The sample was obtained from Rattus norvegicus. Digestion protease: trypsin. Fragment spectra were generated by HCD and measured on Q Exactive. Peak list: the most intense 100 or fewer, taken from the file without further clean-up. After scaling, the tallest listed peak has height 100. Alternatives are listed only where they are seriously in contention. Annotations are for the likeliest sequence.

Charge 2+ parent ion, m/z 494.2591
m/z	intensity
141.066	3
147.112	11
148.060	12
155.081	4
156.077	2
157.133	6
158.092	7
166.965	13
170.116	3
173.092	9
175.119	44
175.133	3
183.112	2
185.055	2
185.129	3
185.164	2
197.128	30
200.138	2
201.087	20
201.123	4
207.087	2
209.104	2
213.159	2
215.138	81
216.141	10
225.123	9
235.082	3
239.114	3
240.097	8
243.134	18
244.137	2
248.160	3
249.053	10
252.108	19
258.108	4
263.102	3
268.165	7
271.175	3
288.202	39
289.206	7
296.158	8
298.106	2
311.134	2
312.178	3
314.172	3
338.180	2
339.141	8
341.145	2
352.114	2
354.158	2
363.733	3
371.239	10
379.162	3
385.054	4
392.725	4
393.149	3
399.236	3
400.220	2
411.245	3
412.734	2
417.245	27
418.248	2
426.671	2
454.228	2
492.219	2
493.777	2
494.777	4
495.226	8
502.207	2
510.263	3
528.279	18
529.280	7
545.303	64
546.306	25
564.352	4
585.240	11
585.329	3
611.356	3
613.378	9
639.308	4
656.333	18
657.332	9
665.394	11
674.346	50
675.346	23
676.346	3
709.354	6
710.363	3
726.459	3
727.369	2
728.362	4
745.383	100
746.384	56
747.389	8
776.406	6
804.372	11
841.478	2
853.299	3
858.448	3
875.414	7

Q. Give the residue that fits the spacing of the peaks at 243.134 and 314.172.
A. The distance between the peaks is 71.038, which fits the residue mass of alanine (A), 71.037.

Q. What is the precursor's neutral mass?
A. 986.504 Da, from (m/z − 1.00728) × 2.

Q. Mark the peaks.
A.
m/z 157.133: internal-LA-CO
m/z 158.092: y1-NH3
m/z 173.092: internal-AE-CO
m/z 175.119: y1
m/z 185.129: internal-LA
m/z 201.087: internal-AE
m/z 215.138: a2
m/z 216.141: a2 isotope
m/z 225.123: b2-H2O
m/z 240.097: internal-EQ-H2O
m/z 243.134: b2
m/z 244.137: b2 isotope
m/z 258.108: internal-EQ
m/z 271.175: y2-NH3
m/z 288.202: y2
m/z 289.206: y2 isotope
m/z 296.158: b3-H2O
m/z 314.172: b3
m/z 399.236: y3-H2O
m/z 400.220: y3-NH3
m/z 417.245: y3
m/z 418.248: y3 isotope
m/z 528.279: y4-NH3
m/z 529.280: y4-NH3 isotope
m/z 545.303: y4
m/z 546.306: y4 isotope
m/z 656.333: y5-H2O
m/z 657.332: y5-H2O isotope
m/z 674.346: y5
m/z 675.346: y5 isotope
m/z 676.346: y5 2nd isotope
m/z 727.369: y6-H2O
m/z 728.362: y6-NH3
m/z 745.383: y6
m/z 746.384: y6 isotope
m/z 747.389: y6 2nd isotope

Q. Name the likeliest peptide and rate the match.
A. ELAEQELR
ID confidence: 99%

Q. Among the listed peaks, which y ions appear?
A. y1, y2, y3, y4, y5 and y6.

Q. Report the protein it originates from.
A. Ankyrin repeat domain 13a (Ankrd13a, A0A8I5ZL63), residues 783 to 790.

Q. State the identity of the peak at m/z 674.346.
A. It is y5 at m/z 674.346: the last 5 residues (EQELR), charge 1+.